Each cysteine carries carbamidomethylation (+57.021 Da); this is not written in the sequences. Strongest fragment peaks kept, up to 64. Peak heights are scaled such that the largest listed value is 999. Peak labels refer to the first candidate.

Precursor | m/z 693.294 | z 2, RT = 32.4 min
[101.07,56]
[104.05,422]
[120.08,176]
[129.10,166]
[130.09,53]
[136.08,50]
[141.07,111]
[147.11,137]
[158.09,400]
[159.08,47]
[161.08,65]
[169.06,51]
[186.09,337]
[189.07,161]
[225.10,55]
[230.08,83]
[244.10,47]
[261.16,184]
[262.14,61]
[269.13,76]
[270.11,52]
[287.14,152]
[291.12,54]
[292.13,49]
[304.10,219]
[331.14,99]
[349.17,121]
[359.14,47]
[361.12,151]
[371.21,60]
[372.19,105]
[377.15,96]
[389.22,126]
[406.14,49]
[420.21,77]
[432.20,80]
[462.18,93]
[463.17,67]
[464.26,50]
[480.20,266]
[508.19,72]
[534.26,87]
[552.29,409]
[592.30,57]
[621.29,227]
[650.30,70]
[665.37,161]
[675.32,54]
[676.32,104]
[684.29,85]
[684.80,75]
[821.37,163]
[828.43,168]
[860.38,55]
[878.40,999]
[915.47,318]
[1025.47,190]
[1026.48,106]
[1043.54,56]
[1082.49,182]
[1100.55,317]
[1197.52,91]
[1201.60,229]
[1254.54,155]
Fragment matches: y1+ at 147.11; y2+ at 262.14; y4+ at 420.21; y5+ at 534.26; y6+ at 621.29; y8+ at 821.37; y9+ at 878.40; y10+ at 1025.47; y11+ at 1082.49; y12+ at 1197.52; y13+ at 1254.54; b2+ at 189.07; b3+ at 304.10; b4+ at 361.12; b5+ at 508.19; y1-H2O+ at 129.10; y1-NH3+ at 130.09; y9-H2O+ at 860.38; a2+ at 161.08; a5+ at 480.20; prec-H2O++ at 684.29; internal AS-H2O at 141.07; internal AS at 159.08; internal GDG at 230.08; internal GDGF at 377.15; M immonium at 104.05; F immonium at 120.08
Best candidate: MGDGFGEASNASDK [0.99]
Modified residues: none
Formula: C55H84N16O24S
Monoisotopic mass: 1384.5565 Da
Matched intensity: 50%
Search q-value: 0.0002
Species: Brochothrix thermosphacta
Likely co-fragmented peptide: NATGQSYIYQNK, 2+, precursor 693.84. Ions: b2+ at 186.09; y2+ at 261.16; b3+ at 287.14; y3+ at 389.22; y4+ at 552.29; y5+ at 665.37; y6+ at 828.43; y7+ at 915.47; y8+ at 1043.54; y9+ at 1100.55; y10+ at 1201.60

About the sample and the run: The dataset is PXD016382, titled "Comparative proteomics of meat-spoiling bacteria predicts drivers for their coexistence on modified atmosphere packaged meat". The sample: material: bacterial cells; medium: meat simulation medium; time: exponential growth phase. Digested with trypsin. The spectra come from Q Exactive HF-X, and fragmentation was by HCD.